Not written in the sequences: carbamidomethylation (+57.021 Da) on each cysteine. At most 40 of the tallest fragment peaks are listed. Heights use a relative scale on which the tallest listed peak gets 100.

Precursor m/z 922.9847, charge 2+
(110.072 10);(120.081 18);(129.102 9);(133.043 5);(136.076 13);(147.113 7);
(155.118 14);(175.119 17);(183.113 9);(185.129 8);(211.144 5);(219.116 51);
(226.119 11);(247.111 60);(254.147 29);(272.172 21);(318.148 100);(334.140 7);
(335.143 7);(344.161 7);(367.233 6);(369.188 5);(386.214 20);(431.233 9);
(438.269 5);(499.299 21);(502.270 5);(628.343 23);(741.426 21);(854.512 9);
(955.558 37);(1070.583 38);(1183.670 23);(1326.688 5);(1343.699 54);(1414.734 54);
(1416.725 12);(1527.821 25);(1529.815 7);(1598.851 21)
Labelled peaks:
- 175.12: y1 +R
- 272.17: y2 +P
- 386.21: y3 +N
- 499.30: y4 +I
- 628.34: y5 +E
- 741.43: y6 +I
- 854.51: y7 +L
- 955.56: y8 +T
- 1070.58: y9 +D
- 1183.67: y10 +L
- 1343.70: y11 +C
- 1414.73: y12 +A
- 1527.82: y13 +L
- 1598.85: y14 +A
- 247.11: b2 +M[+15.9949]V
- 318.15: b3 +A
- 431.23: b4 +L
- 502.27: b5 +A
- 369.19: y3-NH3
- 183.11: b2-CH4SO
- 367.23: b4-CH4SO
- 438.27: b5-CH4SO
- 219.12: a2
- 185.13: internal AL
- 133.04: C(cam) immonium
Candidates:
1) M[+15.9949]VALACLDTLIEINPR (0.99)
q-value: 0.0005 | Neutral mass: 1843.955 Da

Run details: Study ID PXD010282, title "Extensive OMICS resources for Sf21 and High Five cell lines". Species listed for the study: Spodoptera frugiperda and Trichoplusia ni. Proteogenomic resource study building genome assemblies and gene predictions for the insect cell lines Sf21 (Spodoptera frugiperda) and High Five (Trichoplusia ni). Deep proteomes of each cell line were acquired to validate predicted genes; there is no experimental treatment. Sample conditions: strain: Sf21; material: cells; extract: tryptic peptides, high pH reversed-phase prefractionated; method: MaxQuant Andromeda peak list, HCD FTMS. Digestion was done with trypsin. Note that fragments of known charge are reported as if singly charged.